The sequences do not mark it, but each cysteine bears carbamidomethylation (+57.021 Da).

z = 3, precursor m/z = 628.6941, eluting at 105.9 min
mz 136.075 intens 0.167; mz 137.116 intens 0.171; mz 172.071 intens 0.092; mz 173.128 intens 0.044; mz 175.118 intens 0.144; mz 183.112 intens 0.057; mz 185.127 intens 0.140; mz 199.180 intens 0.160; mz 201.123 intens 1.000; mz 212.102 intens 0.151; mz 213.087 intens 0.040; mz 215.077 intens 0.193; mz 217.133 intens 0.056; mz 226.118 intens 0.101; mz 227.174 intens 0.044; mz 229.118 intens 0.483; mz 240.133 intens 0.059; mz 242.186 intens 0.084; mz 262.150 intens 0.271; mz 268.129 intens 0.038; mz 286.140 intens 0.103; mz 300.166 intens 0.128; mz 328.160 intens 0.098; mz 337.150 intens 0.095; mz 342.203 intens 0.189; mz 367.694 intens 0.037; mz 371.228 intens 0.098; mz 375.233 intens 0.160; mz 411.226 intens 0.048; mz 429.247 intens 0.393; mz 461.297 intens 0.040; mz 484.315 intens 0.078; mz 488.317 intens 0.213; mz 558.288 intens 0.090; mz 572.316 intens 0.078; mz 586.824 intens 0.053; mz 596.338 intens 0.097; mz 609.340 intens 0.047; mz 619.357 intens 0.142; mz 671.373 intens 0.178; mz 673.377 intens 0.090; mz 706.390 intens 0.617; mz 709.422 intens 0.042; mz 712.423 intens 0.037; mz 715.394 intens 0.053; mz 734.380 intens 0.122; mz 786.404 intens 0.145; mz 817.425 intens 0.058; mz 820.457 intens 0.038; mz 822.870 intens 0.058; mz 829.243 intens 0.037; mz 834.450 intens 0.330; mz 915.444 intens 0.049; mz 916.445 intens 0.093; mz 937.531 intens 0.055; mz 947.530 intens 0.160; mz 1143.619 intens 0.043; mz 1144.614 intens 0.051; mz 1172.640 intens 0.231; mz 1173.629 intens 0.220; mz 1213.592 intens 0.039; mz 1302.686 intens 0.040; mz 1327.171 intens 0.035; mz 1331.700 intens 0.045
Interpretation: DLLIKEPQLQSMLSLR
How sure: 0.99
Modified residues: none | Molecular formula: C83H146N22O25S | Calculated mass: 1883.0550 Da | Bond coverage: 11 of 15 | Species: Homo sapiens | Order taken from the database: D1-L2, K5-E6, P7-Q8, S14-L15
Annotation:
175.118 → y1+
199.180 → int(LL-CO)
201.123 → a2+
226.118 → int(PQ)
227.174 → int(LL)
229.118 → b2+
242.186 → int(IK)
342.203 → b3+
371.228 → int(IKE)
375.233 → y3+
484.315 → int(LIKE)
488.317 → y4+
586.824 → y10++
619.357 → y5+
706.390 → y6+
712.423 → b6+
715.394 → y12++
817.425 → y7-NH3+
834.450 → y7+
937.531 → b8+
947.530 → y8+
1172.640 → y10+

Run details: Source species: Homo sapiens. Recorded for this sample: material: cultured cells; fraction: HILIC fraction 9. Protease: trypsin. Fragmentation method: HCD.